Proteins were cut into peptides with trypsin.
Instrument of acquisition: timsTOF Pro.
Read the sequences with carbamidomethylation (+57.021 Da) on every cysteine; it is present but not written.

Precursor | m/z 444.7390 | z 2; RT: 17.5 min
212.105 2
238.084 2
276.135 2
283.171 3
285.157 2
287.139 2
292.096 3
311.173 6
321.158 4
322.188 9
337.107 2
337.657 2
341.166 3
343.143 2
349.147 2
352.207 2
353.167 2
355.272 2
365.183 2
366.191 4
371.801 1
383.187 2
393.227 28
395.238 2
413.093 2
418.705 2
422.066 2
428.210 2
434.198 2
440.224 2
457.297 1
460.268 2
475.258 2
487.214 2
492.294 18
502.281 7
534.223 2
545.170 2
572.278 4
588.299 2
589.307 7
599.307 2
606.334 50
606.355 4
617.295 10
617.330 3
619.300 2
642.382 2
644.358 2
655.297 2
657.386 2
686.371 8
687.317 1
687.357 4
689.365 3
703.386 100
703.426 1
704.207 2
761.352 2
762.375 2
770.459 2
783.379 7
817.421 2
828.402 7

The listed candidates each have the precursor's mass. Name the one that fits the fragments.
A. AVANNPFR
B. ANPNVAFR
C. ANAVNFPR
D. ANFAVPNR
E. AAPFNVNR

ANPNVAFR, labeled B. Ion types: b and y; matched: 2 for A, 6 for B, 3 for C, 2 for D and 2 for E.

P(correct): 99%
Fragment annotation:
y6+ 703.386
y5+ 606.334
y3+ 393.227
y4+ 492.294
y2+ 322.188
y6-NH3+ 686.371
y5-NH3+ 589.307
internal PNV 311.173
y7+ 817.421
internal NVA 285.157
internal NP 212.105
y4-NH3+ 475.258